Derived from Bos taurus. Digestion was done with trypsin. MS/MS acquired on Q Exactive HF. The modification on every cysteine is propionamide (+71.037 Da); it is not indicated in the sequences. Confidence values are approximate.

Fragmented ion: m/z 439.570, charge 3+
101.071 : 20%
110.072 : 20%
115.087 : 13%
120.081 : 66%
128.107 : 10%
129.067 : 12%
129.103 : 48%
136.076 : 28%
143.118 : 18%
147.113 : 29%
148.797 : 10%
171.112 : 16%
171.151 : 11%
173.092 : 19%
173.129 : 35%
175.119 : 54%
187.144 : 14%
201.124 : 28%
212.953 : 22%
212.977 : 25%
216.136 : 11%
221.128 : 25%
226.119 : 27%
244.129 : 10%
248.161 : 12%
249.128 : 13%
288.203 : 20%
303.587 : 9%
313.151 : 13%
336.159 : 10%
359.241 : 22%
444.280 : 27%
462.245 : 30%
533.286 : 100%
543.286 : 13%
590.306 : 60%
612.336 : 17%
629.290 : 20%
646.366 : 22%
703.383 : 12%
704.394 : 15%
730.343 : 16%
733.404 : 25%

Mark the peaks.
101.07 (imm. Q) | 173.13 (a(2)) | 175.12 (y(1)) | 201.12 (b(2)) | 288.20 (y(2)) | 313.15 (internal SPQ) | 359.24 (y(3)) | 533.29 (y(4)) | 646.37 (y(5)) | 733.40 (y(6))

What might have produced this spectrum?
VTASPQSLCALR, almost certain

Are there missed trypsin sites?
There are none.

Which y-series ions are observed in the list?
y1, y2, y3, y4, y5 and y6.